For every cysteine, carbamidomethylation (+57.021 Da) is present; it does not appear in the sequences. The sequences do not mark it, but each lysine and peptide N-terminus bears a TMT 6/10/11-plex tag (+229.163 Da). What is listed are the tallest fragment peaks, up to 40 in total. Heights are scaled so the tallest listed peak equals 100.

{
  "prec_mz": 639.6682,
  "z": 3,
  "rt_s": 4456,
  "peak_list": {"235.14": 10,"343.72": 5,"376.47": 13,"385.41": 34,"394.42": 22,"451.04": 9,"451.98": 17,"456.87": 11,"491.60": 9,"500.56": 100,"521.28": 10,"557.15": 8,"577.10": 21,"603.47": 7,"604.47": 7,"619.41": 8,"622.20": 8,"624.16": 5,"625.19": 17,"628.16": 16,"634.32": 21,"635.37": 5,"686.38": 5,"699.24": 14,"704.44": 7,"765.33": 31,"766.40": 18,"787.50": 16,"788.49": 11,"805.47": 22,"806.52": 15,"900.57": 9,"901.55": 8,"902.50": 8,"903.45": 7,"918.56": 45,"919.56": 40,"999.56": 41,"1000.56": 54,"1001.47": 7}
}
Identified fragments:
521.28 y4
634.32 y5 +L
451.98 y7++ +HM
999.56 y8 +P
500.56 y8++
557.15 y9++ +L
603.47 b4
704.44 b5 +T
805.47 b6 +T
918.56 b7 +L
577.10 b9++ +PH
699.24 b11++ +ML
686.38 b5-H2O
787.50 b6-H2O
900.57 b7-H2O
765.33 y6 or y13++
635.37 y5 13C
806.52 b6 13C
Rank 1: SATNTTLPHMLMSQR
Probability correct: 0.99
Modifications: only the fixed ones
Monoisotopic mass: 1915.9811 Da
Precursor mass error: +0.9 ppm
Intensity explained: 55%
Bonds covered: 8 of 14
Organism: Homo sapiens

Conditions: Taxon: Homo sapiens. The sample: run type: fraction series; strain: Jurkat; material: cells; health: T-cell acute lymphoblastic leukemia cell line; time: 4 hours; tmt channels: vehicle (DMSO) x3, ALV1 1 µM, ALV2 1 µM; fraction: 22. The proteins were cleaved with trypsin. The measurements used Orbitrap Fusion Lumos as the mass spectrometer and CID for fragmentation. Fragment masses are of low resolution, good to about 0.5 m/z.